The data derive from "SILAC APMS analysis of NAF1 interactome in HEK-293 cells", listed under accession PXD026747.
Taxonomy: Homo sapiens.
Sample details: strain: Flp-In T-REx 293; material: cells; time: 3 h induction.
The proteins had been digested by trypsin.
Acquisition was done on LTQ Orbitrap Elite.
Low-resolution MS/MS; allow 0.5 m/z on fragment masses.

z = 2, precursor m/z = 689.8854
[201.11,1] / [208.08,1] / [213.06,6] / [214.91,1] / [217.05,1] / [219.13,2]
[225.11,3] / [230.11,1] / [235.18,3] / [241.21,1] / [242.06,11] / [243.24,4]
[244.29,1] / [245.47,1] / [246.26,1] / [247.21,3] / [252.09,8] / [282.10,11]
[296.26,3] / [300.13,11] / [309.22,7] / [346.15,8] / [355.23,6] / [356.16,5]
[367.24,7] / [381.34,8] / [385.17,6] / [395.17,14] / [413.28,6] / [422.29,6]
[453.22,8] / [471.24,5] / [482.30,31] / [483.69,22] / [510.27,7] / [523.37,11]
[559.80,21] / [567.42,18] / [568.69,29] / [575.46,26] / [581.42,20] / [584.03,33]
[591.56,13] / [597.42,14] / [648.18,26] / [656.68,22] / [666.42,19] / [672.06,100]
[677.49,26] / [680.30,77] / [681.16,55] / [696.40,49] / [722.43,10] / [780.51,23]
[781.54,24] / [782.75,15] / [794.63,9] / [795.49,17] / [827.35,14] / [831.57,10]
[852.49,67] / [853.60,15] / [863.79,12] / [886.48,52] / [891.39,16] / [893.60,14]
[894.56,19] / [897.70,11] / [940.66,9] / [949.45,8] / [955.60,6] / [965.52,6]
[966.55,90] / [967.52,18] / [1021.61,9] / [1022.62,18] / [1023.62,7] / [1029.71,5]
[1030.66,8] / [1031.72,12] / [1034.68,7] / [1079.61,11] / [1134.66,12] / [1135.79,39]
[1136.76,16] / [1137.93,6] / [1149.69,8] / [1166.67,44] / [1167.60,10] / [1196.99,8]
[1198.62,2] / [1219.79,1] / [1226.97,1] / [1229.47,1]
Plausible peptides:
#1 VLSINGVDVTEAR[Label:13C(6)] (99%)
Chemical formula: C52[13C]6H101N17O21 | Matched intensity: 39% | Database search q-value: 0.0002 | Species: Homo sapiens | Measured neutral mass: 1377.756 Da
Peak annotations:
- 966.55: y9+
- 852.49: y8+
- 696.40: y6+
- 1166.67: y11+
- 584.03: y11++
- 482.30: y4+
- 781.54: b8-NH3+
- 780.51: b8-H2O+
- 483.69: y9++
- 581.42: y5+
- 666.42: b7-NH3+
- 967.52: y9+ M+1
- 567.42: b6-NH3+
- 795.49: y7+
- 853.60: y8+ M+1
- 1079.61: y10+
- 300.13: b3+
- 1167.60: y11+ M+1
- 381.34: y3+
- 949.45: y9-NH3+
- 252.09: y2+
- 510.27: b5-NH3+
- 413.28: b4+
- 213.06: b2+
- 235.18: y2-NH3+
- 1198.62: b12+